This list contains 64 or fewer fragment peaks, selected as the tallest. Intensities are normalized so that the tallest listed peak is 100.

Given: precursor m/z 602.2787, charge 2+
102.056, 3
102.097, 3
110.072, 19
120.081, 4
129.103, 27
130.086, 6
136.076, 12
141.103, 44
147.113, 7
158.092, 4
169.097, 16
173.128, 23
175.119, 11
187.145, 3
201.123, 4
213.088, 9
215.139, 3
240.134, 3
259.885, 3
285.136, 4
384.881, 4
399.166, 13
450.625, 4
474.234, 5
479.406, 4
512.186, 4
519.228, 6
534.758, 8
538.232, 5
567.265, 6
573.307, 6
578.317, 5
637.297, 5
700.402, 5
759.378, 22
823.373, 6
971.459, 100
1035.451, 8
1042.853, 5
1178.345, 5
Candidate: APPDWVSM(ox)ER
Confidence: almost certain
PTMs: oxidation on M8
Chemical formula: C52H78N14O17S
Theoretical neutral mass: 1202.5390 Da
Share of listed intensity explained: 57%
Bond coverage: 5 of 9
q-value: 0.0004
Neutral mass: 1202.543 Da
Order not shown by the fragments: A1-P2, P3-D4, S7-E9
Labelled peaks: 175.119 is y1; 538.232 is y4; 637.297 is y5; 823.373 is y6; 1035.451 is y8; 169.097 is b2; 567.265 is b5; 158.092 is y1-NH3; 474.234 is y4-CH4SO; 759.378 is y6-CH4SO; 971.459 is y8-CH4SO; 141.103 is a2; 399.166 is internal-PDW; 102.056 is imm E

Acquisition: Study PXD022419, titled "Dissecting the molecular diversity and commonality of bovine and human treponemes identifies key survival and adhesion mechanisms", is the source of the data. Sample conditions: material: cell pellet. Protein digestion was performed with trypsin. Mass spectrometer used: Q Exactive.